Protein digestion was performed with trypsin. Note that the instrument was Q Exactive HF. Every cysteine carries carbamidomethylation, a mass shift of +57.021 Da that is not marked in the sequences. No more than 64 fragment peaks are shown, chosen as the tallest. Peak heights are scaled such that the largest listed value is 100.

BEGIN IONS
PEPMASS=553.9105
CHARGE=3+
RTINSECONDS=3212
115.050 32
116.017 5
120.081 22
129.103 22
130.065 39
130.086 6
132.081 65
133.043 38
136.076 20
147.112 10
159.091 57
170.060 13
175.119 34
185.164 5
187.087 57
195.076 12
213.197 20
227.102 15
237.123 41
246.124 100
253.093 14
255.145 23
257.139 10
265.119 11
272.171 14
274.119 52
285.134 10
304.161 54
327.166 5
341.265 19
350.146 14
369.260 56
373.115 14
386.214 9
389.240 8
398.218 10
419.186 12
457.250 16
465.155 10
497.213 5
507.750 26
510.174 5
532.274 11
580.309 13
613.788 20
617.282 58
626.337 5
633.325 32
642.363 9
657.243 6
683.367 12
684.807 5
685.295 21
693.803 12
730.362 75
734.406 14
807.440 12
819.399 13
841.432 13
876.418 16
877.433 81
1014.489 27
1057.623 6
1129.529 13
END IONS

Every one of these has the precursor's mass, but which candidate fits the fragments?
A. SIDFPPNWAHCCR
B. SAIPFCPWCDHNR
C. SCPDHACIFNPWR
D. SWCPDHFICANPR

Answer: D (SWCPDHFICANPR). b and y ions matched in the spectrum: 1 for A, 1 for B, 1 for C and 13 for D.

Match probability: 99%
Fragment assignments:
246.124  a2+
877.433  y7+
730.362  y6+
617.282  y5+
159.091  imm W
274.119  b2+
133.043  imm C(cam)
175.119  y1+
1014.489  y8+
507.750  y8++
255.145  y2-NH3+
120.081  imm F
685.295  y11-NH3++
613.788  y10++
457.250  y4+
373.115  internal-CPD
350.146  internal-PDH
272.171  y2+
253.093  internal-DH
1129.529  y9+
693.803  y11++
285.134  internal-HF
257.139  internal-HF-CO
398.218  internal-HFI
386.214  y3+
497.213  internal-PDHF
510.174  internal-CPDH
684.807  y11-H2O++
Probable co-eluting peptide: RIVPCGTGWTLDER (3+, m/z 553.95): y2+ 304.161, b3+ 369.260, y3+ 419.186, y4+ 532.274, b6+ 683.367, y6+ 819.399, b8+ 841.432, y7+ 876.418